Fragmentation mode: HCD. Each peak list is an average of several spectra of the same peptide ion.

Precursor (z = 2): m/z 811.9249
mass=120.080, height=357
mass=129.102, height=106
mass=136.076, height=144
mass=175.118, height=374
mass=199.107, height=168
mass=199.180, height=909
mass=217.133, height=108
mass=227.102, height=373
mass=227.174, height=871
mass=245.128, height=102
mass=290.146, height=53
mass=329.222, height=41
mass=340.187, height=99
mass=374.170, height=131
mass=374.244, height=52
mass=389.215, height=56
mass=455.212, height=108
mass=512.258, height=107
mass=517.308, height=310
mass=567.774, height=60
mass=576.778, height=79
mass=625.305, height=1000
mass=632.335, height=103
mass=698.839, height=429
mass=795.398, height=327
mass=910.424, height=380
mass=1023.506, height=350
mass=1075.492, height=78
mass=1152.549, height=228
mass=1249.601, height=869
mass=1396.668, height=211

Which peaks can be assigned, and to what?
625.31 (y10(2+)); 199.18 (a2); 227.17 (b2); 1249.60 (y10); 698.84 (y11(2+)); 910.42 (y7); 175.12 (y1); 227.10 (PE internal); 120.08 (imm(F)); 1023.51 (y8); 795.40 (y6); 517.31 (y4); 1152.55 (y9); 1396.67 (y11); 199.11 (PE-CO internal); 136.08 (imm(Y)); 374.17 (FPE internal); 217.13 (FP-CO internal); 455.21 (PEID internal); 512.26 (y8(2+)); 632.34 (y5); 245.13 (FP internal); 340.19 (PEI internal); 576.78 (y9(2+)); 567.77 (y9-H2O(2+)); 389.22 (y3); 290.15 (y2); 374.24 (b3)

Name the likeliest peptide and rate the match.
IIFPEIDYDKVDR
Estimated confidence: 99%
Could also be: none